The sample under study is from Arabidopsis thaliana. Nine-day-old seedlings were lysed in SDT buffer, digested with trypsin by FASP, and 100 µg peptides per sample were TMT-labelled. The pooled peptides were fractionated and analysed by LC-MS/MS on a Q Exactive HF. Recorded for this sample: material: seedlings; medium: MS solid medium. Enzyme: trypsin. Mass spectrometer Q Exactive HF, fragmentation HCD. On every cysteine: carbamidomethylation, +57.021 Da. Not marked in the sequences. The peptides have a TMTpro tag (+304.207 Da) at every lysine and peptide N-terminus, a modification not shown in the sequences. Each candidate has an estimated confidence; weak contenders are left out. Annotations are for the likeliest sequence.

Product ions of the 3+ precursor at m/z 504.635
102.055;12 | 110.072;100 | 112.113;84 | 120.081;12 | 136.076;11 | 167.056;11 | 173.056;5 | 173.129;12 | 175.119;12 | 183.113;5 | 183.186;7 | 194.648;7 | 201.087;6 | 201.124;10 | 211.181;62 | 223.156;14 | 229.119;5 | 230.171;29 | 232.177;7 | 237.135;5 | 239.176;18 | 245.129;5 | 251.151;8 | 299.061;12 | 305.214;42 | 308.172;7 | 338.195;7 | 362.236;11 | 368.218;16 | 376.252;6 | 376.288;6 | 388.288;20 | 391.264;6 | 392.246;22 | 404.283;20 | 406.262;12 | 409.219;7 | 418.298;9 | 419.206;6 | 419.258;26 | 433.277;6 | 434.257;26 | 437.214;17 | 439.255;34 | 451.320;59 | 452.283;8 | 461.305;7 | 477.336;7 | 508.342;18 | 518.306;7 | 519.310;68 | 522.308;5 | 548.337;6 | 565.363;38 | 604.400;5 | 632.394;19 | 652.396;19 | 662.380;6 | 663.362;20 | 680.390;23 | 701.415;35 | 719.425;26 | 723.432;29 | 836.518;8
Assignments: {"y1 +K": 451.320, "y2 +G": 508.342, "y3 +G": 565.363, "y4 +D": 680.390, "b1 +V": 404.283, "b2 +D": 519.310, "b3 +I": 632.394, "b4 +S": 719.425, "y3-NH3": 548.337, "y4-H2O": 662.380, "y4-NH3": 663.362, "b4-H2O": 701.415, "a1": 376.288, "a3": 604.400, "cleaved tag": 305.214}
Top candidate: VDISLDGGK, probability 99%
Share of listed intensity explained: 33% | Bonds covered: 8 of 8 | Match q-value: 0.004 | Order taken from the database: none